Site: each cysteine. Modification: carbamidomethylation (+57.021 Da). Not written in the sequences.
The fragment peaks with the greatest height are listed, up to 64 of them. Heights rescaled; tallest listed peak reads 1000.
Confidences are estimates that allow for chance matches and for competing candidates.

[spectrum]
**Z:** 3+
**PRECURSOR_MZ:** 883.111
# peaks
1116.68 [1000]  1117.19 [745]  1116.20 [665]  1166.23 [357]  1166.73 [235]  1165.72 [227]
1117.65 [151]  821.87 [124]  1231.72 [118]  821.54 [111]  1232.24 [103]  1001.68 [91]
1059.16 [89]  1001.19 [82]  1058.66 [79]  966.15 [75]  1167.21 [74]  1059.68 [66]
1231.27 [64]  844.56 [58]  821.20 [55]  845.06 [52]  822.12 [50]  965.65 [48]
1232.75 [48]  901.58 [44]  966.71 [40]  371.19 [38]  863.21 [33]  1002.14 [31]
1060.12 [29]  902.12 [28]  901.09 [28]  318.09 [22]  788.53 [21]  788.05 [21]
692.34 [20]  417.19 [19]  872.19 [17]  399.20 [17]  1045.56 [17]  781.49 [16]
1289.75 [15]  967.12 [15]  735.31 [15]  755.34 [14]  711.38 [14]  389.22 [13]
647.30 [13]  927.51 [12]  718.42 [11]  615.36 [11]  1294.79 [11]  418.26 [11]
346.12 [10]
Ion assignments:
ion	m/z
y13^2	788.05
y15^2 +LL	901.09
y16^2 +E	965.65
y17^2 +A	1001.19
y18^2 +D	1058.66
y19^2 +D	1116.20
y20^2 +V	1165.72
y21^2 +M	1231.27
y21^3	821.54
b3 +ADM	318.09
Putative peptide: ADMVDDAELLELVEMEVRELLSK, probability 90%
Chemical formula: C113H191N27O41S2 | Matched intensity: 25% | Cleavages seen: 8 of 22 | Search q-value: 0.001 | Protein's organism: Acidithiobacillus caldus | Measured neutral mass: 2646.311 Da | Order taken from the database: A1-D2, E11-K23

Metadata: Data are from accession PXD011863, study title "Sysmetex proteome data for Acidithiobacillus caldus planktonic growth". organism=Acidithiobacillus caldus. Part of a biomining project studying planktonic and mineral-attached (biofilm) cells of acidophilic bacteria during chalcopyrite bioleaching, alone or in combinations and inoculation orders. This dataset holds proteomes of planktonic Acidithiobacillus caldus cells. Sample details: material: planktonic cells. The proteins underwent trypsin digestion. Data were collected on LTQ Orbitrap Elite. MS2 resolution: low (0.5 m/z tolerance).